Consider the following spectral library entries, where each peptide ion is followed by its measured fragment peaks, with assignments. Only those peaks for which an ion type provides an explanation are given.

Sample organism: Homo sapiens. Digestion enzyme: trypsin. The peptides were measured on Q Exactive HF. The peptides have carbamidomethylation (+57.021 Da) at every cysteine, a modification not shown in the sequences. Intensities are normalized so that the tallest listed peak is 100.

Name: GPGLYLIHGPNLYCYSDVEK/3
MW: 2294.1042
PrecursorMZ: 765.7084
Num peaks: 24
212.103 86 b3+
249.160 12 internal LY-CO
258.144 20 y2-H2O+
276.155 18 y2+
277.154 17 internal LY
297.192 100 a4+
325.186 29 b4+
334.176 12 internal GLY
375.225 18 y3+
490.249 12 y4+
527.300 13 internal YLIH
577.278 21 y5+
740.344 33 y6+
791.350 44 y13++
847.898 13 y14++
900.373 44 y7+
904.437 13 y15++
985.969 35 y16++
1063.437 37 y8+
1071.021 19 y18++
1071.531 30 y18++ M+1
1387.619 24 y11+
1444.641 56 y12+
1581.708 18 y13+
Certainty: 99%